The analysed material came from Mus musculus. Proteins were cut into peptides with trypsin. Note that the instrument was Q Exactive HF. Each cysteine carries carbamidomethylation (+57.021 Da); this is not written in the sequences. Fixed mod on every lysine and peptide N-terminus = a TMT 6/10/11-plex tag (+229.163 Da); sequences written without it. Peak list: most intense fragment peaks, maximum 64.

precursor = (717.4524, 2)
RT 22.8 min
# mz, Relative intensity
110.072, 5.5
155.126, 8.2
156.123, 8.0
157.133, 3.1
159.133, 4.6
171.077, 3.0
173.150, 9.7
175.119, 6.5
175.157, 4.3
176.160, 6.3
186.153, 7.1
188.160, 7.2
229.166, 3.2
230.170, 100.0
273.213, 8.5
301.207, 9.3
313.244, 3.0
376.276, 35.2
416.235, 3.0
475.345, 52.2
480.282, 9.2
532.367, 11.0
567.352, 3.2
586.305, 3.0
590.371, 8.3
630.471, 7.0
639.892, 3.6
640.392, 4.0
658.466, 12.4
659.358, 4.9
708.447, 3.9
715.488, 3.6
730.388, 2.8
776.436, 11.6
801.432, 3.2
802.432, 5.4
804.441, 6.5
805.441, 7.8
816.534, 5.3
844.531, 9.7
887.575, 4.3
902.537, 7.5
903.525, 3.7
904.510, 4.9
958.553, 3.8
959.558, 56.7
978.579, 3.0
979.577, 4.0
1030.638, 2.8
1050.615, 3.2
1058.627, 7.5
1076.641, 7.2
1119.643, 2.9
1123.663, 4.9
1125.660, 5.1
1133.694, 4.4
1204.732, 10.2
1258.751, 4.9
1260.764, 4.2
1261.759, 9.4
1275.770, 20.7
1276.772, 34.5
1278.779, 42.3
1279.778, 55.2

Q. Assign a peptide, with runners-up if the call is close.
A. AKGEDVK (near certain)

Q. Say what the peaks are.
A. {"230.170": "intact tag", "273.213": "a1", "301.207": "b1", "376.276": "y1", "475.345": "y2", "480.282": "b5 2+", "567.352": "y6 2+", "590.371": "y3", "630.471": "a2", "658.466": "b2", "659.358": "internal-KGED", "708.447": "precursor-H2O 2+", "715.488": "b3", "776.436": "y5", "816.534": "a4", "844.531": "b4", "959.558": "b5", "1030.638": "a6", "1058.627": "b6", "1133.694": "y6"}

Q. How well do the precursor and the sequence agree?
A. Calculated m/z 717.4502 implies an error of +3.1 ppm.

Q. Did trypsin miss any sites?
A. Total missed: 1 (after K2).

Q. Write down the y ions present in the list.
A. y1, y2, y3, y5 and y6.